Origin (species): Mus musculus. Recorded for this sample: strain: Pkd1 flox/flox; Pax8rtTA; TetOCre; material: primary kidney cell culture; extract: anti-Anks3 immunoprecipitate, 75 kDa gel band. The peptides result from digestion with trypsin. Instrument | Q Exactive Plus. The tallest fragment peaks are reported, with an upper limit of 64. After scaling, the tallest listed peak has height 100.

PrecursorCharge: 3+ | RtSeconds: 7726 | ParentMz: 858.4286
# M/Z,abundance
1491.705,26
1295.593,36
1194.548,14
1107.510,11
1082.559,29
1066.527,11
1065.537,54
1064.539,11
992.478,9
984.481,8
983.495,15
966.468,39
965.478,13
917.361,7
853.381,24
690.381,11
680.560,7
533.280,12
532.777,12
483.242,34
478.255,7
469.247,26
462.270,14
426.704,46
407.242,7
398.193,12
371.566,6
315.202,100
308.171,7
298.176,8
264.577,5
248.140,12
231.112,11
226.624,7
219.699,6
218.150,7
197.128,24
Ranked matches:
- QFASLEHGIVPVTSDC[Propionamide]QDLFPAK (0.40)
- other (0.60)
Precursor neutral mass: 2572.264 Da
Ion assignments: y2 +AK (218.150); y3 +P (315.202); y4 +F (462.270); y6 +DL (690.381); y8 +C[Propionamide]Q (992.478); y9 +D (1107.510); y10 +S (1194.548); y11 +T (1295.593); y13 +PV (1491.705); b9 (983.495); b10 +V (1082.559); y3-NH3 (298.176); b7-H2O++ (398.193); b8-NH3 (853.381); b8-H2O++ (426.704); b9-H2O (965.478); b9-NH3 (966.468); b9-H2O++ (483.242); b10-H2O (1064.539); b10-NH3 (1065.537); b10-H2O++ (532.777); a2 (248.140); internal VP (197.128); internal HGI (308.171); internal HGIV (407.242); b10-H2O++ iso1 (533.280)